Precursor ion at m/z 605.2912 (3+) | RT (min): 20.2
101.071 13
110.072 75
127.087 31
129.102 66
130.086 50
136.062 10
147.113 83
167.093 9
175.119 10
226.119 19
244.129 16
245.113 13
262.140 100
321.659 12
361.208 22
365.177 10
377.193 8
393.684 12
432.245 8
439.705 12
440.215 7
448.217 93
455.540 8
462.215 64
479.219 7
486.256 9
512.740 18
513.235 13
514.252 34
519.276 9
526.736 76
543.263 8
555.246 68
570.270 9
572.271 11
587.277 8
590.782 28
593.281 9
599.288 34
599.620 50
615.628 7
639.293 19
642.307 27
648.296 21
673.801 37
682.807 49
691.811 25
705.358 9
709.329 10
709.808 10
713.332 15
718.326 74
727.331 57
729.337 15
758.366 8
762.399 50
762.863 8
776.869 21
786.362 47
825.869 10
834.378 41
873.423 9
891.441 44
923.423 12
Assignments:
- 147.113: y1
- 262.140: y2
- 361.208: y3
- 432.245: y4
- 519.276: y5
- 762.399: y8
- 891.441: y9
- 543.263: y11 2+
- 377.193: b2
- 514.252: b3
- 642.307: b4
- 321.659: b4 2+
- 729.337: b5
- 365.177: b5 2+
- 786.362: b6
- 393.684: b6 2+
- 923.423: b7
- 462.215: b7 2+
- 526.736: b8 2+
- 555.246: b9 2+
- 648.296: b11 2+
- 691.811: b12 2+
- 727.331: b13 2+
- 776.869: b14 2+
- 834.378: b15 2+
- 129.102: y1-H2O
- 130.086: y1-NH3
- 244.129: y2-H2O
- 245.113: y2-NH3
- 873.423: y9-H2O
- 639.293: b11-H2O 2+
- 682.807: b12-H2O 2+
- 718.326: b13-H2O 2+
- 825.869: b15-NH3 2+
- 486.256: a3
- 758.366: a6
- 599.288: precursor-H2O 3+
- 599.620: precursor-NH3 3+
- 101.071: immonium Q
- 110.072: immonium H
Call: [+57.0215]-RYHQSGHEGVSSAVDK
How sure: weak
Other candidates: RYH[+57.0215]QSGHEGVSSAVDK - very weak
Same sequence; the site is what is uncertain.
Neutral mass: 1812.852 Da

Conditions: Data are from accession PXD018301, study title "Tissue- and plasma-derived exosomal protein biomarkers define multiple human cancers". Species listed for the study: Homo sapiens and Mus musculus. The study profiles the proteome of exosomes and exomeres from cancer cell lines, tissue explants, plasma and other bodily fluids to find pan-exosome markers and cancer-specific exosomal protein biomarkers. Conditions of this sample: strain: 4T1 (breast cancer cell line); material: exosomes from cell culture supernatant; extract: sequential ultracentrifugation, tryptic digest. The digest was prepared with trypsin. Ions fragmented via HCD.